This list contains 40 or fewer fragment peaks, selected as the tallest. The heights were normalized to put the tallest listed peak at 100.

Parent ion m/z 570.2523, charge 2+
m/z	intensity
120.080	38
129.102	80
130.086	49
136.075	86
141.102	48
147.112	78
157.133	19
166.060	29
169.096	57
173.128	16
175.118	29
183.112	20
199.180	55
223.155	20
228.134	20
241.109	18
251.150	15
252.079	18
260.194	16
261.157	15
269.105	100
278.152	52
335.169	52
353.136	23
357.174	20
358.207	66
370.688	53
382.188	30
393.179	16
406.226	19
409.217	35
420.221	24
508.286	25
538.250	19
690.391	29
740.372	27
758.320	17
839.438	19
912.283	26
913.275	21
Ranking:
#1 MHIFSMN[Deamidated]MK 0.98
PTMs: deamidation on N7
Theoretical neutral mass: 1138.4973 Da
Error: -6.4 ppm
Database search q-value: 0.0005
Species: Mus musculus
Measured neutral mass: 1138.490 Da
Residues the ladder does not order: M1-H2, F4-M6
Peak assignments:
120.080	38	imm(F)
129.102	80	y(1)-H2O
130.086	49	y(1)-NH3
136.075	86	unknown
141.102	48	unknown
147.112	78	y(1)
157.133	19	unknown
166.060	29	unknown
169.096	57	unknown
173.128	16	unknown
175.118	29	unknown
183.112	20	unknown
199.180	55	unknown
223.155	20	unknown
228.134	20	unknown
241.109	18	a(2)
251.150	15	unknown
252.079	18	unknown
260.194	16	unknown
261.157	15	unknown
269.105	100	b(2)
278.152	52	y(2)
335.169	52	unknown
353.136	23	unknown
357.174	20	unknown
358.207	66	unknown
370.688	53	unknown
382.188	30	b(3)
393.179	16	y(3)
406.226	19	unknown
409.217	35	unknown
420.221	24	unknown
508.286	25	unknown
538.250	19	unknown
690.391	29	unknown
740.372	27	unknown
758.320	17	y(6)
839.438	19	unknown
912.283	26	unknown
913.275	21	unknown

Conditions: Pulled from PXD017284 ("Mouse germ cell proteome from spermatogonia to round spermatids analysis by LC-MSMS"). The sample comes from Mus musculus. Proteomic profiling of mouse male germ cells isolated at nine sub-stages of spermatogenesis, from spermatogonia through meiosis to round spermatids. Each sample's peptides were split into five high-pH fractions and each fraction was analysed three times. Experimental condition: material: male germ cells; fraction: fraction 4. Peptides were generated by digestion with trypsin. Spectra were recorded on Q Exactive HF using HCD fragmentation.